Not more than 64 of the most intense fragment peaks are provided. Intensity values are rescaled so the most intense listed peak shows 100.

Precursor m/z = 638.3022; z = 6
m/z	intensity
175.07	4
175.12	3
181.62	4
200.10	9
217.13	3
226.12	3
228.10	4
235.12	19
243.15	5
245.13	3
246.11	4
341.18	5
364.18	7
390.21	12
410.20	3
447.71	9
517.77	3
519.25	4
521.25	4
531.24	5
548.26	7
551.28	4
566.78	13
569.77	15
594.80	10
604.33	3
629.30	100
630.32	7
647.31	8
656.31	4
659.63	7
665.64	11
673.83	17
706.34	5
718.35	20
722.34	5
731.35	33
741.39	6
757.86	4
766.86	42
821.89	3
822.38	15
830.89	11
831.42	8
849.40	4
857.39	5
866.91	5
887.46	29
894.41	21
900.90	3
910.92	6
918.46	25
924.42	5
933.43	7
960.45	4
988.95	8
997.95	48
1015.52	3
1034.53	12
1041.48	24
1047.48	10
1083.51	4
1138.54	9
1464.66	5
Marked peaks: y5 at 604.33, y6 +H at 741.39, y10++ at 551.28, y11++ +S at 594.80, y13++ +AS at 673.83, y14++ +D at 731.35, y15++ +A at 766.86, y16++ +Q at 830.89, b2 +SS at 175.07, b3 +A at 246.11, b14 at 1464.66, b18++ at 933.43, b19++ +E at 997.95, b19+++ at 665.64, b20++ +V at 1047.48, b21+++ +A at 722.34, y15-H2O++ at 757.86, y16-H2O++ at 821.89, y16-NH3++ at 822.38, b3-H2O at 228.10, b18-H2O++ at 924.42, b19-H2O++ at 988.95, internal-AQ at 200.10, internal-HP at 235.12
Possible peptides:
1) SSAQEHPEPTESALKGDTEVAQADASSSSSVHEEAKK | 90%
Formula: C156H250N46O66 | Theoretical neutral mass: 3823.7620 Da | Source protein: Ubiquinone biosynthesis O-methyltransferase, mitochondrial (Coq3, A0A9J7FKH8) | Location: 335-371 | Taxon: Cricetulus griseus

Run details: The sample was sourced from Cricetulus griseus. Sample details: strain: CHO-K1GS (non-antibody producing); material: cell pellet; medium: CD FortiCHO with 4 mM L-glutamine; treatment: cycloheximide before harvest; dose: 100 µg/ml for 5 min; time: 96 h (exponential phase). The protease used was trypsin. Fragment spectra were generated by HCD and measured on Orbitrap Eclipse.